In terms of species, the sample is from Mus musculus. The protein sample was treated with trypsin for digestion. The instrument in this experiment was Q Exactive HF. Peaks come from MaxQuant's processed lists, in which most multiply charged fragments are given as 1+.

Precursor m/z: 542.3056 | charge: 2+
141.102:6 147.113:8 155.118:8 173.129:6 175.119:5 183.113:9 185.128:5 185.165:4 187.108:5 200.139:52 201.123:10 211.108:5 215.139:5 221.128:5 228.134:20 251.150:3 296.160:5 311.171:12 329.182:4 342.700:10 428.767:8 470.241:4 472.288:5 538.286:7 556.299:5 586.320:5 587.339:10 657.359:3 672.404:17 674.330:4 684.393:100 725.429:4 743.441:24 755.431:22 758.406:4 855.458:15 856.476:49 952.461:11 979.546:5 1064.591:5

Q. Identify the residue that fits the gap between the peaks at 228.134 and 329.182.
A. With a residue mass of 101.048, threonine (T) matches the gap of 101.048.

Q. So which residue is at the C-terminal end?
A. Lysine, K.

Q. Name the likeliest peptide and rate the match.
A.
1) NLTAPPTLEK [0.99]

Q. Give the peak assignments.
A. 147.113 [y1], 200.139 [a2], 211.108 [b2-NH3], 215.139 [internal LT], 228.134 [b2], 296.160 [internal PPT], 311.171 [b3-H2O], 329.182 [b3], 342.700 [y6 2+], 538.286 [internal PPTLE], 587.339 [y5], 684.393 [y6], 755.431 [y7], 856.476 [y8]

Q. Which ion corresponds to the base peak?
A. m/z 684.393: y6, the last 6 residues (PPTLEK), charge 1+.

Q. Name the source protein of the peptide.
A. Pleckstrin homology domain-containing family A member 2 (Plekha2, Q9ERS5), residues 131 to 140.